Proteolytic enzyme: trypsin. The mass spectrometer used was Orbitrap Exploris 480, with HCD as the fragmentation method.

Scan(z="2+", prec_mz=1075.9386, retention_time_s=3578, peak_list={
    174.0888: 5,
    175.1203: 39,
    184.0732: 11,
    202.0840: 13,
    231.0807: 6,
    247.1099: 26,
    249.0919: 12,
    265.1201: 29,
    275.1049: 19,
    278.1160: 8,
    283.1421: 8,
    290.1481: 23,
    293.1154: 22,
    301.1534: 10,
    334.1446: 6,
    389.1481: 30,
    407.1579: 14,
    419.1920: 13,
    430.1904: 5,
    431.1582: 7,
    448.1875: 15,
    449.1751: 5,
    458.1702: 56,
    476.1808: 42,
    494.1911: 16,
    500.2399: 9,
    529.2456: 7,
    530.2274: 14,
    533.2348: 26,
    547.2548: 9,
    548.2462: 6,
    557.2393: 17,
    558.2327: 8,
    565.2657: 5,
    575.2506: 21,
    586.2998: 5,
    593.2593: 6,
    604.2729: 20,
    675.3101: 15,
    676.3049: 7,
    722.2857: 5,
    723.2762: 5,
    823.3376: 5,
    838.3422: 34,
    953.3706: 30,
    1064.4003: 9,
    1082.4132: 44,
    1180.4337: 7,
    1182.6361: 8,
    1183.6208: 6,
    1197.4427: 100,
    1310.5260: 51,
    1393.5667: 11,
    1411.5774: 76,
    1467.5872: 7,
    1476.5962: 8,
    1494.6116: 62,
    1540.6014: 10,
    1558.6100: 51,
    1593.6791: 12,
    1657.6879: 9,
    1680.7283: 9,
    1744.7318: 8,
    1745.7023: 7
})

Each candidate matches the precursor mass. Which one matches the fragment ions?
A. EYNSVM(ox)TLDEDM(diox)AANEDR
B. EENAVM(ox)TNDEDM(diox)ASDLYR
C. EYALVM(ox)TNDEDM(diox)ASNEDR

It's A: EYNSVM(ox)TLDEDM(diox)AANEDR. The b and y ions that match come to 18 for A, 1 for B and 5 for C.

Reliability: probable
Assigned peaks: y10+ at 1197.4427, y12+ at 1411.5774, y13-CH4SO+ at 1494.6116, y13+ at 1558.6100, y11+ at 1310.5260, y9+ at 1082.4132, b4-H2O+ at 476.1808, y1+ at 175.1203, y7+ at 838.3422, y8+ at 953.3706, b3-H2O+ at 389.1481, a2+ at 265.1201, y4+ at 533.2348, y2+ at 290.1481, b2+ at 293.1154, b5-H2O+ at 575.2506, y5+ at 604.2729, b2-H2O+ at 275.1049, b4+ at 494.1911, int. NSVM(ox) at 448.1875, y6+ at 675.3101, b3+ at 407.1579, y3+ at 419.1920, int. NS at 202.0840, y14-CH4SO+ at 1593.6791, int. M(ox)T at 249.0919, y12-H2O+ at 1393.5667, int. NS-H2O at 184.0732, y13-H2O+ at 1540.6014, int. NSV at 301.1534, y14+ at 1657.6879, y9-H2O+ at 1064.4003, int. YN at 278.1160, int. NSV-H2O at 283.1421, int. M(ox)T-H2O at 231.0807, int. SVM(ox) at 334.1446, b5+ at 593.2593, a5+ at 565.2657, int. NS-CO at 174.0888, b6-H2O+ at 722.2857, b7-H2O+ at 823.3376, b6-NH3+ at 723.2762